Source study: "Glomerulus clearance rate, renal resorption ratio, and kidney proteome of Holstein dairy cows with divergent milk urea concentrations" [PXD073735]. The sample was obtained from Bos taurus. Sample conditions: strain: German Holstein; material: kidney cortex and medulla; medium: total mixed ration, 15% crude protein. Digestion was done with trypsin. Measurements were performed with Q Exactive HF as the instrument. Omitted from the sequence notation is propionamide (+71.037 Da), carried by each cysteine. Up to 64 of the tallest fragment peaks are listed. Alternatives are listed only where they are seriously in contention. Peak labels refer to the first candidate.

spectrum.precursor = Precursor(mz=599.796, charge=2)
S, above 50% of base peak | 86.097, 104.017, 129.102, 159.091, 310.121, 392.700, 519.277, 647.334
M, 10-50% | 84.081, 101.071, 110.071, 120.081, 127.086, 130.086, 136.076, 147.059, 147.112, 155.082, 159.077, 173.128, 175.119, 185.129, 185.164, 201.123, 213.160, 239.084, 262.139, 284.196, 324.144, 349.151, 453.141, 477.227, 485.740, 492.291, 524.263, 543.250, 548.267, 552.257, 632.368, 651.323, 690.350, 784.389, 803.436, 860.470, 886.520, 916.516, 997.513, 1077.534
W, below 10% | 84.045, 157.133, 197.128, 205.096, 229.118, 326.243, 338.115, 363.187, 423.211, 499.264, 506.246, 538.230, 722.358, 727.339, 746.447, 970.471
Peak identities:
147.112 y1
262.139 y2
363.187 y3
477.227 y4
548.267 y5
647.334 y6
784.389 y7
392.700 y7++
970.471 y8
485.740 y8++
543.250 y9++
229.118 b2
552.257 b4
651.323 b5
722.358 b6
129.102 y1-H2O
130.086 y1-NH3
201.123 a2
524.263 a4
324.144 internal-WH
423.211 internal-WHV
84.081 Imm-K-NH3
86.097 Imm-L/I
110.071 Imm-H
159.091 Imm-W
Best match: LDWHVANTDK, almost certain
PTMs: none
Intensity explained: 50%
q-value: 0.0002
Protein match: Transaldolase (TALDO1, Q2TBL6)
Species: Bos taurus
Residues the ladder does not order: none